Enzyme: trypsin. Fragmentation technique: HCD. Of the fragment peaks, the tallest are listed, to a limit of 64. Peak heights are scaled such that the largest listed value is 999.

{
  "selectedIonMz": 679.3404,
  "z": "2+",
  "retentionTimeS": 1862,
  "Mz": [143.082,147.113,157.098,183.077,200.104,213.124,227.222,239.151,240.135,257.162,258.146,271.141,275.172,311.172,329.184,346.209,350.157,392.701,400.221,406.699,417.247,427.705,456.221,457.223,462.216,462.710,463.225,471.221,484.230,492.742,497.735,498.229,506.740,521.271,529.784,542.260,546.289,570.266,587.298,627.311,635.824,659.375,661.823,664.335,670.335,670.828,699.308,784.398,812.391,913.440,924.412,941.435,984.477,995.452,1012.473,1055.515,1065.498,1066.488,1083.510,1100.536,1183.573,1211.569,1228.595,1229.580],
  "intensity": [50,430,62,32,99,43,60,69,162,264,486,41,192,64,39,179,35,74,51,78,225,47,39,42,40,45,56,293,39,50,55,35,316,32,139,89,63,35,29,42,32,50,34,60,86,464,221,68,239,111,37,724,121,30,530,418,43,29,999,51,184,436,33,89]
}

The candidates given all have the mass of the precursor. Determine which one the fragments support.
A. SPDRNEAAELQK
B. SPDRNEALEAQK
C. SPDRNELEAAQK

Candidate C: SPDRNELEAAQK.

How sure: almost certain
Annotation: int. AA at 143.082 | y1 at 147.113 | a2 at 157.098 | int. AQ at 200.104 | y2-18 at 257.162 | y2-17 at 258.146 | int. AAQ at 271.141 | y2 at 275.172 | y3-17 at 329.184 | y3 at 346.209 | b6^2 at 350.157 | y4-17 at 400.221 | b7^2 at 406.699 | y4 at 417.247 | b4 at 456.221 | b8-18^2 at 462.216 | b8-17^2 at 462.710 | b8^2 at 471.221 | b9-18^2 at 497.735 | b9-17^2 at 498.229 | b9^2 at 506.740 | y9-17^2 at 521.271 | y9^2 at 529.784 | b10^2 at 542.260 | y5 at 546.289 | b5 at 570.266 | y10^2 at 587.298 | y11-17^2 at 627.311 | y11^2 at 635.824 | y6 at 659.375 | parent-18^2 at 670.335 | parent-17^2 at 670.828 | b6 at 699.308 | a7 at 784.398 | b7 at 812.391 | a8 at 913.440 | b8-17 at 924.412 | b8 at 941.435 | a9 at 984.477 | b9-17 at 995.452 | b9 at 1012.473 | a10 at 1055.515 | b10-18 at 1065.498 | b10-17 at 1066.488 | b10 at 1083.510 | a11 at 1183.573 | b11 at 1211.569